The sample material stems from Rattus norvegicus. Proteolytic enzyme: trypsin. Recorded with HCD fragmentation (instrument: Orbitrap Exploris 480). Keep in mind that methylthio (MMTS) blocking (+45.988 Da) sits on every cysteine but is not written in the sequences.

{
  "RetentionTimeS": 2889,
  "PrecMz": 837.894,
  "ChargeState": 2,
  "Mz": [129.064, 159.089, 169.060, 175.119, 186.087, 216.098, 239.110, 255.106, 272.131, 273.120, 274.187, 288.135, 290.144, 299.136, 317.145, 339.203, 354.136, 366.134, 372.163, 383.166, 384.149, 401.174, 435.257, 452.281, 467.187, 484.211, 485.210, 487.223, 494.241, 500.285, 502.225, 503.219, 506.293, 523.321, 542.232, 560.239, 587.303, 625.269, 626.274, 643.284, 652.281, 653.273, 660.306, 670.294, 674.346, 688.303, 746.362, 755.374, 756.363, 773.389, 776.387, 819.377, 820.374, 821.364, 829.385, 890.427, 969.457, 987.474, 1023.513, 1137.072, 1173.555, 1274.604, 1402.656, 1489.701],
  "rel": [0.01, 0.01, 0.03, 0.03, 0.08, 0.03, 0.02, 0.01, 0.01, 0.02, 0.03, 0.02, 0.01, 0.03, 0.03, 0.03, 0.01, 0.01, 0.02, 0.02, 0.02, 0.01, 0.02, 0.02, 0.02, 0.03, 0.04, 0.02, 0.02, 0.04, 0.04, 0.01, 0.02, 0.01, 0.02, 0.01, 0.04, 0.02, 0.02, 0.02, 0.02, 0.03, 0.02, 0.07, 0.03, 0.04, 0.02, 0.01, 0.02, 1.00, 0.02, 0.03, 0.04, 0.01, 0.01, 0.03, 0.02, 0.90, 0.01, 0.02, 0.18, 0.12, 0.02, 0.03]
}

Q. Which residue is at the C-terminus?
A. R, that is, arginine.

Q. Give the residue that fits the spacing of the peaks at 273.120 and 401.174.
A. Peak-to-peak difference 128.054; matches glutamine (Q), residue mass 128.059.

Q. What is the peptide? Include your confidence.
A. GQSQTWPDTSSPEVR (prob. 99%)

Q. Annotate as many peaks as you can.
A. {"175.119": "y1", "274.187": "y2", "500.285": "y4", "674.346": "y6", "890.427": "y8", "987.474": "y9", "494.241": "y9++", "1173.555": "y10", "1274.604": "y11", "1402.656": "y12", "1489.701": "y13", "186.087": "b2", "273.120": "b3", "401.174": "b4", "502.225": "b5", "688.303": "b6", "969.457": "y9-H2O", "169.060": "b2-NH3", "255.106": "b3-H2O", "383.166": "b4-H2O", "384.149": "b4-NH3", "484.211": "b5-H2O", "670.294": "b6-H2O", "660.306": "a6", "829.385": "prec-NH3++", "216.098": "int QS", "288.135": "int TW", "299.136": "int SQT-H2O", "317.145": "int SQT", "159.089": "imm W"}

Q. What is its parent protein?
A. Serine/arginine repetitive matrix 2 (Srrm2, A0A8I6A2Y2), residues 1030 to 1044.

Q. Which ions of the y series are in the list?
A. y1, y2, y4, y6, y8, y9, y10, y11, y12 and y13.

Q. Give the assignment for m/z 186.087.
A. Peak at m/z 186.087, assigned b2: the first 2 residues (GQ), charge 1+.